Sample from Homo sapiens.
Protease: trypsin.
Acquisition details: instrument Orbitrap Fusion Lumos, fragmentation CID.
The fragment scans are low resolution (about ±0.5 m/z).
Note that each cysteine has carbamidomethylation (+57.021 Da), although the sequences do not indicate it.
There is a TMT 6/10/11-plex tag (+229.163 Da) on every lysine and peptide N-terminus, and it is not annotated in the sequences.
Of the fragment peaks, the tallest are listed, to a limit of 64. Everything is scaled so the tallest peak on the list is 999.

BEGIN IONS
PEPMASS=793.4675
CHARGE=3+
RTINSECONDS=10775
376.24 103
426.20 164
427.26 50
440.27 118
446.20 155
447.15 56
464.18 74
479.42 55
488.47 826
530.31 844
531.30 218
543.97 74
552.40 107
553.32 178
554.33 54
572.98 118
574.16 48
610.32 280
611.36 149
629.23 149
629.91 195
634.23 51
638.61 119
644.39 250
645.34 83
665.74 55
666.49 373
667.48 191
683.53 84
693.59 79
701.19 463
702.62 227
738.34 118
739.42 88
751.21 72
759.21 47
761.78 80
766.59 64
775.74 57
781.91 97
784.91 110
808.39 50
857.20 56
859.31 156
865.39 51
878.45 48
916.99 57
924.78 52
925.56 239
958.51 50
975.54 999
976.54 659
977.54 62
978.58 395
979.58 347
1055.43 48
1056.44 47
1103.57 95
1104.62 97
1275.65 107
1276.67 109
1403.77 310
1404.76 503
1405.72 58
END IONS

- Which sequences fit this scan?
  PLLIQPSPSLQPSFNPGK
Match probability: 0.99

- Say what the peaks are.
  975.54	y7
530.31	y3
488.47	y7(2+)
976.54	y7 M+1
701.19	y11(2+)
978.58	b7
666.49	b4
1403.77	b11
644.39	y4
702.62	b11(2+)
531.30	y3 M+1
667.48	b4 M+1
553.32	b3
638.61	b10(2+)
572.98	b9-H2O(2+)
440.27	b2
1275.65	b10
552.40	y8(2+)
376.24	y1
1103.57	y8
645.34	y4 M+1
693.59	b11-H2O(2+)
751.21	b12(2+)
766.59	a5
857.20	y14(2+)
554.33	b3 M+1
958.51	y7-NH3
878.45	y6

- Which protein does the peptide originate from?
  GON-4-like protein (GON4L, Q3T8J9), residues 1003 to 1020; the same sequence is also encoded elsewhere (other genes: 1).